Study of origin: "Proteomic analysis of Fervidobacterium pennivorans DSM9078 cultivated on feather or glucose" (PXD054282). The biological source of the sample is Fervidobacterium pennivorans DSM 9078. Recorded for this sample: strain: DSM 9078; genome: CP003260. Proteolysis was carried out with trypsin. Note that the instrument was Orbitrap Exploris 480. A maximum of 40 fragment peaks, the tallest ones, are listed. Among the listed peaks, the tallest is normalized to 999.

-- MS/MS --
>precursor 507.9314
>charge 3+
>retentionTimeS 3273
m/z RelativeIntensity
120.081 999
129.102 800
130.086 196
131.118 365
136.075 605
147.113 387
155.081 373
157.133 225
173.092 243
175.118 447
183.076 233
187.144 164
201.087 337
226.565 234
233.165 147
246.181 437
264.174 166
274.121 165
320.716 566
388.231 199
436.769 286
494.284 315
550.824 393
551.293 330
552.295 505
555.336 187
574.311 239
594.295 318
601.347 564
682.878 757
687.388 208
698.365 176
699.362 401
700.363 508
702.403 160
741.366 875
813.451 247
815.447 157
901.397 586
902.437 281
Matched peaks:
147.113  y1 +K
246.181  y2 +V
702.403  y6
129.102  y1-H2O
130.086  y1-NH3
183.076  b2-NH3
120.081  immonium F
Hits:
#1 QAEEFSKLDLDVK | 0.90
Modifications: none | Theoretical neutral mass: 1520.7722 Da | Precursor error: +0.1 ppm | Explained intensity: 22% | Protein: Alanine racemase (Ferpe_1270, H9UCV7) | Position in protein: 176-188 | Taxon: Fervidobacterium pennivorans | Stretches of unproven order: Q1-K7, L8-D11